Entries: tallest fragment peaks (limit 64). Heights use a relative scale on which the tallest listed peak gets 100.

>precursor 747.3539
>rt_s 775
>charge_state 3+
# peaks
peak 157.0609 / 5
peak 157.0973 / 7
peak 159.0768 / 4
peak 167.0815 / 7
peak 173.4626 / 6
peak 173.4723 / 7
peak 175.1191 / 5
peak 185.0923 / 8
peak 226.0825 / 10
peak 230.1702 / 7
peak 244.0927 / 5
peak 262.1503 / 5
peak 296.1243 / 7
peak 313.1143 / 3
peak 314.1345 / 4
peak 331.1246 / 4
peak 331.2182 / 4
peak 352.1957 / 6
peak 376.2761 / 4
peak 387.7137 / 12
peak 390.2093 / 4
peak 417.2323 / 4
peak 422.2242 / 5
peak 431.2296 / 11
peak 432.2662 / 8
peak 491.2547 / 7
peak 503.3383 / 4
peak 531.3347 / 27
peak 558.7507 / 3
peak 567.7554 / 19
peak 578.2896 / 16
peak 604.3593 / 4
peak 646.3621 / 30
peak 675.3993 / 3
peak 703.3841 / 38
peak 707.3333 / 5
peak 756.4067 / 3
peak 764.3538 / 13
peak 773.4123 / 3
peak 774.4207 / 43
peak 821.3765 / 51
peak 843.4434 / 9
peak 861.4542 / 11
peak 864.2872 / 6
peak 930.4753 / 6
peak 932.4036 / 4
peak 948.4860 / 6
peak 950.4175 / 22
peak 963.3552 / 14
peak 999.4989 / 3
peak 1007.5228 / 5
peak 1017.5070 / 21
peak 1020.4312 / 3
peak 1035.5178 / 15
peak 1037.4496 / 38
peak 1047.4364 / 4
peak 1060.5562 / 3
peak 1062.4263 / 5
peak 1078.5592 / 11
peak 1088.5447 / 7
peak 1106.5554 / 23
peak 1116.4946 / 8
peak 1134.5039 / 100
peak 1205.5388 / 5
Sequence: [+229.1629]-TTVN[+0.9840]GASSSAPSEGGESTQSR, probability 99%
Modified residues: a TMT 6/10/11-plex tag on the N-terminus and deamidation on N4
Chemical formula: C85[13C]4H147N26[15N]O40
Calculated mass: 2239.0403 Da
Error: -0.2 ppm
Share of listed intensity explained: 84%
Bonds covered: 20 of 20
Protein match: Nucleoporin NUP152 (NUP152, G0SDP9)
Fragment matches: int(PS-28) (157.0973); int(AS) (159.0768); int(PS-18) (167.0815); y1 (175.1191); int(PS) (185.0923); cleaved tag (230.1702); int(N[+0.9840]GA) (244.0927); y2 (262.1503); int(PSE-18) (296.1243); int(PSE) (314.1345); int(N[+0.9840]GAS) (331.1246); b1 (331.2182); y3 (390.2093); b2 (432.2662); y4 (491.2547); a3 (503.3383); b3 (531.3347); y11-18^2+ (558.7507); y11^2+ (567.7554); y5 (578.2896); b4 (646.3621); b5 (703.3841); y6 (707.3333); b6-18 (756.4067); y7 (764.3538); b6 (774.4207); y8 (821.3765); b7-18 (843.4434); b7 (861.4542); b8-18 (930.4753); y9-18 (932.4036); b8 (948.4860); y9 (950.4175); a9 (1007.5228); b9-18 (1017.5070); y10-17 (1020.4312); b9 (1035.5178); y10 (1037.4496); a10 (1078.5592); b10-18 (1088.5447); b10 (1106.5554); y11-18 (1116.4946); y11 (1134.5039); y12 (1205.5388)

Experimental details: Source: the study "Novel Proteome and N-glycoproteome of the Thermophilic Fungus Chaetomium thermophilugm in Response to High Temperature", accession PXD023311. Biological source: Thermochaetoides thermophila. Experimental condition: strain: CGMCC 3.17990; material: mycelium; medium: CCM medium; time: 3 days growth; temperature: 30, 50 and 55 °C mixed in one TMT set; fraction: 3. Peptides were produced with trypsin as the protease. Which instrument and fragmentation? Q Exactive Plus and HCD.